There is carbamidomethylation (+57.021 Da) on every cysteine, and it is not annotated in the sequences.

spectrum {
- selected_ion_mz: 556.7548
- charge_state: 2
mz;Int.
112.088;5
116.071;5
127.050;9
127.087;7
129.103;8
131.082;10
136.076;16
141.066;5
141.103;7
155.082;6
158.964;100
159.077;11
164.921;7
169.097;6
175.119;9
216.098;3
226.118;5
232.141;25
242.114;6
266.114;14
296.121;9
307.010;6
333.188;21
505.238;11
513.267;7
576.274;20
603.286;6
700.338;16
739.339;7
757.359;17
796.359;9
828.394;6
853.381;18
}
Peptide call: GTTGGYAGDTGR
Match confidence: 0.99
Mods: none; Chemical formula: C44H69N15O19; Calculated monoisotopic mass: 1111.4894 Da; Cleavages seen: 9 of 11; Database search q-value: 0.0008; Peptide ends: one end was not made by the enzyme
Annotated peaks: 232.141 = y2, 333.188 = y3, 576.274 = y6, 853.381 = y9, 136.076 = Y immonium, 505.238 = y5, 159.077 = b2, 131.082 = a2, 175.119 = y1, 796.359 = y8, 739.339 = y7, 242.114 = b3-H2O, 112.088 = R-NH3 immonium, 141.066 = b2-H2O, 216.098 = TGG internal

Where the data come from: For digestion, trypsin was used.